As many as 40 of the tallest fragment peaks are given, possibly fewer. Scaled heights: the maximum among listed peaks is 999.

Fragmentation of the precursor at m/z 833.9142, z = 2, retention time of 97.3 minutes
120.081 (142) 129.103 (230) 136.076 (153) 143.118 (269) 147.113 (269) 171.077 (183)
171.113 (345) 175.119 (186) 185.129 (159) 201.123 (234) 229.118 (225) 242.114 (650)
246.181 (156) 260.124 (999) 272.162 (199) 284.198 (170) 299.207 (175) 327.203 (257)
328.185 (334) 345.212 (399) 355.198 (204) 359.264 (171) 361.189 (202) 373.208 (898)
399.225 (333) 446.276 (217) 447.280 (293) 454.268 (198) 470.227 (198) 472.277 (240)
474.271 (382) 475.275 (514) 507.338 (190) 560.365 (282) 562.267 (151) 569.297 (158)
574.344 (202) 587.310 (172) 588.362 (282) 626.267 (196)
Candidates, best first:
1) GLLDVTTQNVANM[+15.9949]M[+15.9949]K (90%)
Modified residues: oxidation on M13 and oxidation on M14
Precursor error: +4.3 ppm
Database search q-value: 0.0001
Species: Caenorhabditis elegans
Neutral mass: 1665.814 Da
Residues the ladder does not order: G1-L2, V5-V10, A11-M14
Peak assignments:
129.103: y1-H2O
143.118: a2
147.113: y1
171.113: b2
284.198: b3
399.225: b4
562.267: y5-CH4SO
626.267: y5

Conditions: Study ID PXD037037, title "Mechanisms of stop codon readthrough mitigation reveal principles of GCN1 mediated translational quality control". The study covers Caenorhabditis elegans and Homo sapiens. The digesting enzyme was trypsin. The measurements used Q Exactive HF as the mass spectrometer and HCD for fragmentation.